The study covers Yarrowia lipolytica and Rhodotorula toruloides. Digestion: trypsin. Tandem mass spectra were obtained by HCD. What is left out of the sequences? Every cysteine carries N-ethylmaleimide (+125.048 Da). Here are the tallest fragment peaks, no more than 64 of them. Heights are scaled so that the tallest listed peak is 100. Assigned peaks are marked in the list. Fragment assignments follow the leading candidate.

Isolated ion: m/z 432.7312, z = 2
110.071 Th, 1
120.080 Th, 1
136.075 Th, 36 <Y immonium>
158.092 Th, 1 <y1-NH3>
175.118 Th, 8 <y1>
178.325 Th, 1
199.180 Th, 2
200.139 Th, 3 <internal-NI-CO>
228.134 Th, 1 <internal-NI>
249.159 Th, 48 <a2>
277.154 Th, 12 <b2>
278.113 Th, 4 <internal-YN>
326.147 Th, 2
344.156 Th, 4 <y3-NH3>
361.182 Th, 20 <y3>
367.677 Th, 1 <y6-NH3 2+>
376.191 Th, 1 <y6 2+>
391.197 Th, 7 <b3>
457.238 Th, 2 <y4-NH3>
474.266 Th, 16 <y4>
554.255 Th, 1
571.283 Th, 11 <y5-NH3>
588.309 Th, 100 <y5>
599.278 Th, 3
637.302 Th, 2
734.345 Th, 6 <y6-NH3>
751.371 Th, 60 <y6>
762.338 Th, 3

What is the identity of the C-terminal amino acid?
R, that is, arginine.

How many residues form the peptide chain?
Its length is 7 residues.

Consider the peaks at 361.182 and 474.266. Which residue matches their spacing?
The spacing comes out at 113.084. That corresponds to leucine or isoleucine (L/I), residue mass 113.084.

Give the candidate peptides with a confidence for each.
#1 IYNIGER: 99%

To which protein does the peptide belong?
FGENESH: predicted gene_8.50 protein (FGENESH: predicted gene_8.50, A0A0K3CF58, Rhodotorula toruloides), residues 1345 to 1351 (not unique: other genes encoding it, 3).

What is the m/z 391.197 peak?
m/z 391.197 represents b3, namely the first 3 residues (IYN), charge 1+.